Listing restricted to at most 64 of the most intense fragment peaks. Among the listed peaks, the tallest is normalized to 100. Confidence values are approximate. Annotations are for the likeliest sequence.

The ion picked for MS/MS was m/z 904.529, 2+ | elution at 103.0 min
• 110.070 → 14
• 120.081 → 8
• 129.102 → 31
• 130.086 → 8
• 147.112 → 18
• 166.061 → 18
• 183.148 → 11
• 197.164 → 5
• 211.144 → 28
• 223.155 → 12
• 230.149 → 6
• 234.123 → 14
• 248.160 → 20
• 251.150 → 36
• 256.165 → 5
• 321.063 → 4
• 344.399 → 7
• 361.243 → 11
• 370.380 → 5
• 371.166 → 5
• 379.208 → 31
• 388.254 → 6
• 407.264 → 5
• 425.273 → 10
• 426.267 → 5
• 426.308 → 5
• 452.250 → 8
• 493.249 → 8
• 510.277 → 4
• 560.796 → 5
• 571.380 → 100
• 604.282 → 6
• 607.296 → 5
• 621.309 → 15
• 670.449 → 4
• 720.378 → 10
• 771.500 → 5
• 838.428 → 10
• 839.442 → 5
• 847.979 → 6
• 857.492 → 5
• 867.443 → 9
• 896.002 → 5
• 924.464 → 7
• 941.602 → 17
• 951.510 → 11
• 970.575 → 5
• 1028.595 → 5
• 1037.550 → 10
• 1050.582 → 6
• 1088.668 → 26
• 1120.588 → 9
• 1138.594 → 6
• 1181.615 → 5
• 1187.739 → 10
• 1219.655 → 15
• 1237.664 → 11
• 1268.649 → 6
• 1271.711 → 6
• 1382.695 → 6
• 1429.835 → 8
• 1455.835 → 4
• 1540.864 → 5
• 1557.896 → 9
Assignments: Imm-H = 110.070, Imm-F = 120.081, y1-H2O = 129.102, y1-NH3 = 130.086, y1 = 147.112, internal PL-CO = 183.148, internal PL = 211.144, a2 = 223.155, y2-H2O = 230.149, y2 = 248.160, b2 = 251.150, y3 = 361.243, internal QNQ = 371.166, b3 = 379.208, internal PLIT = 425.273, b4 = 493.249, b9-H2O 2+ = 510.277, b10-H2O 2+ = 560.796, y5 = 571.380, b5-NH3 = 604.282, b5 = 621.309, y6 = 670.449, b6 = 720.378, y7 = 771.500, y15 2+ = 847.979, b7 = 867.443, precursor-NH3 2+ = 896.002, b8 = 924.464, y9 = 941.602, b9 = 1037.550, y10 = 1088.668, b10-H2O = 1120.588, b10 = 1138.594, y11 = 1187.739, b11-H2O = 1219.655, b11 = 1237.664, y13 = 1429.835, y14-NH3 = 1540.864, y14 = 1557.896
Proposed sequence: LHQNQVFGLTVPLITK
Estimated confidence: secure, 99%
PTMs: none
Formula: C84H138N22O22
Intensity explained: 77%
Cleavages seen: 14 of 15
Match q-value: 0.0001
From protein: Tyrosine--tRNA ligase (tyrS, P0AGK0)
Order not shown by the fragments: P12-L13

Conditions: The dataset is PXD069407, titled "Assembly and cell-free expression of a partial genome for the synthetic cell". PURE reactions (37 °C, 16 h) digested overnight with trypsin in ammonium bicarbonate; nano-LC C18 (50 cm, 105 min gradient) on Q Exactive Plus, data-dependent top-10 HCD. Recorded for this sample: material: cell-free expression reaction (PURE system); time: 16 h at 37 °C; extract: tryptic digest. Proteins were subjected to digestion with trypsin.